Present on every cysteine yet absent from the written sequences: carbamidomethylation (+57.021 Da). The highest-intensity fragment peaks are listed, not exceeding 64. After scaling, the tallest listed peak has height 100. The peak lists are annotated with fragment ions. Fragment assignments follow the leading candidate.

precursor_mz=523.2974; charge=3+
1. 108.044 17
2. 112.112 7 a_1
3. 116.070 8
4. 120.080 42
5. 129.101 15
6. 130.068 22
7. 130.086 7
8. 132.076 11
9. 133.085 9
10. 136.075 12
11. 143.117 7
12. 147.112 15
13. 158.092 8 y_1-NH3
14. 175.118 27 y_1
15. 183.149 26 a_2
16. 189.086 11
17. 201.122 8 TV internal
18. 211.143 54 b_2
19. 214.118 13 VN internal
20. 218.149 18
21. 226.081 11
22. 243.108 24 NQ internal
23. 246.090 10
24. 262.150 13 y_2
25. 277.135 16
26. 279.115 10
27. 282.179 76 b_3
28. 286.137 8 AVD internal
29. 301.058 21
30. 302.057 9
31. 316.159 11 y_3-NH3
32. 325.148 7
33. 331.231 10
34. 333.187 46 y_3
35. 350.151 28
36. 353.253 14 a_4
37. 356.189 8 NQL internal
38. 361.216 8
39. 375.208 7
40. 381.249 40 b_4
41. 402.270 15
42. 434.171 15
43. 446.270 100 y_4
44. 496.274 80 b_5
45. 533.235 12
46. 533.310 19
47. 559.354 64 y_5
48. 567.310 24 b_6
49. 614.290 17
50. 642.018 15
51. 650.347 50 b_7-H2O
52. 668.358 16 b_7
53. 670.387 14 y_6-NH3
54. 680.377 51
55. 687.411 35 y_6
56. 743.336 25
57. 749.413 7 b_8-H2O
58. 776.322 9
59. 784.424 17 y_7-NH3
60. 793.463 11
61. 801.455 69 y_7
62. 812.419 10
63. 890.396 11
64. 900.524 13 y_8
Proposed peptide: (+26)-LAAVDATVNQLLASR - 0.90
Monoisotopic mass: 1566.8730 Da
Precursor mass error: -1.6 ppm
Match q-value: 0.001

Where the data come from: The sample was taken from Canis lupus lupus. Recorded for this sample: material: periodontal ligament stem cells. Protease for the digest: trypsin. What were the spectra measured on? Q Exactive.